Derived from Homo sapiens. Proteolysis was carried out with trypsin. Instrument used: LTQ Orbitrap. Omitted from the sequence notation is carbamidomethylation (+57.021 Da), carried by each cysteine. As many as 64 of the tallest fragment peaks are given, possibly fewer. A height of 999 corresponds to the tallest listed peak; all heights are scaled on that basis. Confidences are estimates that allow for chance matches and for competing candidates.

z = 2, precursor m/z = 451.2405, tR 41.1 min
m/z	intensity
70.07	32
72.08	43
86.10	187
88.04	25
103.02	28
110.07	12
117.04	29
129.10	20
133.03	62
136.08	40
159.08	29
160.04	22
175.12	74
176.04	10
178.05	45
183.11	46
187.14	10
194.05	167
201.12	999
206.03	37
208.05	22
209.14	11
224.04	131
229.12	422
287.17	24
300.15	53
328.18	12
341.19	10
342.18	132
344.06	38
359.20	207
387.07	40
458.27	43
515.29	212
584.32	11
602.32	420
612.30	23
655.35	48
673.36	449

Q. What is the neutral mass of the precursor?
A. 900.466 Da [(m/z − 1.00728) × 2].

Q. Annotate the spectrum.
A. 175.12 (y1) | 359.20 (y3) | 458.27 (y4) | 515.29 (y5) | 602.32 (y6) | 673.36 (y7) | 229.12 (b2) | 300.15 (b3) | 342.18 (y3-NH3) | 584.32 (y6-H2O) | 655.35 (y7-H2O) | 328.18 (y7-H2O++) | 88.04 (a1) | 201.12 (a2) | 159.08 (int. AS) | 70.07 (Imm-P) | 72.08 (Imm-V) | 86.10 (Imm-L/I)

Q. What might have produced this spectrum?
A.
1. DLASGVPSR, firm, 99%

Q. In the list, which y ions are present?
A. y1, y3, y4, y5, y6 and y7.

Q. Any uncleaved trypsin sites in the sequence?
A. No site was missed.

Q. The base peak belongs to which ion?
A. The peak at m/z 201.12 is the ion a2, which here means the first 2 residues (DL), charge 1+, minus CO.